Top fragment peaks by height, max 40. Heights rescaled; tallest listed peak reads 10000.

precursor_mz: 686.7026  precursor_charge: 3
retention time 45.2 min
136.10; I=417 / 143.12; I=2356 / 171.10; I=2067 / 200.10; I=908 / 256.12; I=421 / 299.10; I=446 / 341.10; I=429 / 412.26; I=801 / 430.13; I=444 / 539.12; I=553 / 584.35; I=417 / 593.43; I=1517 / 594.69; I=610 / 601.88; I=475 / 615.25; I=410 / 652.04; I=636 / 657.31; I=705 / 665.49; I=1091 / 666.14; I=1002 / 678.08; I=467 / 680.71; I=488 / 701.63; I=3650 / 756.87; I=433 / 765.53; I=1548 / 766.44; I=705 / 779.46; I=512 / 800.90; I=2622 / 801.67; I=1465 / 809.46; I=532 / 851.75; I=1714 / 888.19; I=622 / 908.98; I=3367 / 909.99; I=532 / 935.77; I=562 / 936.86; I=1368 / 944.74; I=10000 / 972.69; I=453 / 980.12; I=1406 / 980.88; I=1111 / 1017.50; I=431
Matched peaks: 972.69: y9 | 666.14: y12^2 | 701.63: y13^2 | 765.53: y14^2 | 851.75: y16^2 | 908.98: y17^2 | 944.74: y18^2 | 980.12: y19^2 | 171.10: b2 | 657.31: b7 | 593.43: b12^2 | 584.35: b12-H2O^2 | 143.12: a2 | 800.90: b16^2 or y15^2 | 680.71: precursor-H2O^3
Peptide call: VAADTAQASDRVSTQVVALR
Match probability: 0.99
Molecular formula: C85H148N28O31
Precursor error: -0.3 ppm
Share of listed intensity explained: 67%
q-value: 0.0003
Measured neutral mass: 2057.086 Da
Order taken from the database: T5-A6, S9-R11, S13-R20

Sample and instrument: The sample was prepared from Methylorubrum extorquens PA1. Conditions of this sample: strain: PA1; material: bacterial cells. The digesting enzyme was trypsin. The instrument was Orbitrap Fusion, and the fragmentation method was HCD. Fragments were measured at unit resolution, so match them within 0.5 m/z.